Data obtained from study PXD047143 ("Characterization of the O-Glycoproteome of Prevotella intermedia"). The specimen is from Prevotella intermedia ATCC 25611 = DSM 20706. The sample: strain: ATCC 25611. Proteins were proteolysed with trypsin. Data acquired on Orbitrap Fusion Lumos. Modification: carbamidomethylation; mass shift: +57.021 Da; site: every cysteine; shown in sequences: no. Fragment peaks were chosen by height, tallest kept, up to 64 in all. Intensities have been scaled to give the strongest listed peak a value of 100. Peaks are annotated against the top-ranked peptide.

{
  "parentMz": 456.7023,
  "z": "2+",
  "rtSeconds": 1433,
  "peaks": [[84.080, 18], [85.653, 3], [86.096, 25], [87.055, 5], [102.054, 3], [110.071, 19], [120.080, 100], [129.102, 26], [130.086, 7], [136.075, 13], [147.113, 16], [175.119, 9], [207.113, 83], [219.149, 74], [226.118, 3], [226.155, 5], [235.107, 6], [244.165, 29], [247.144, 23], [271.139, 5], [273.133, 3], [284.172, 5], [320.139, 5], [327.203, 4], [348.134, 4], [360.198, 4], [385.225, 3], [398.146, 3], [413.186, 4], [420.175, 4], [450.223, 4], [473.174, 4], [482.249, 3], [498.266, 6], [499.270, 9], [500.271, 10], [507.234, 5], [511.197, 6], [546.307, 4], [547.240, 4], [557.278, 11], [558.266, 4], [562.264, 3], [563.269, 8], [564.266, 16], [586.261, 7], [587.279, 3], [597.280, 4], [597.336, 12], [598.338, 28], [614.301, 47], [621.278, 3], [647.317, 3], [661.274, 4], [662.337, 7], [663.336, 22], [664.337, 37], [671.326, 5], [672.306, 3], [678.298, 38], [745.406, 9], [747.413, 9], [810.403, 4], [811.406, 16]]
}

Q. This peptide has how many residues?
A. 8 amino acid residues.

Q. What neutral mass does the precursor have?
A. 911.390 Da, the result of (m/z minus 1.00728) times 2.

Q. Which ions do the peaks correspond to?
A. {"y1": 175.119, "y3": 360.198, "y4": 507.234, "y5": 621.278, "y6": 678.298, "y7²⁺": 413.186, "b2": 235.107, "y5-CH4SO": 557.278, "y6-CH4SO": 614.301, "y6-NH3": 661.274, "a2": 207.113, "imm. N": 87.055, "imm. F": 120.080}

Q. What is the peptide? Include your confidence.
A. SFGNM[Oxidation]NAR
Estimated confidence: secure, 99%

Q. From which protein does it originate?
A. Uncharacterized protein (CTI18_08640, A0A2G8ICX7), residues 238 to 245 (not unique: other genes encoding it, 12).

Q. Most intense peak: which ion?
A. The peak at m/z 120.080 comes from imm. F, that is, the immonium ion of phenylalanine.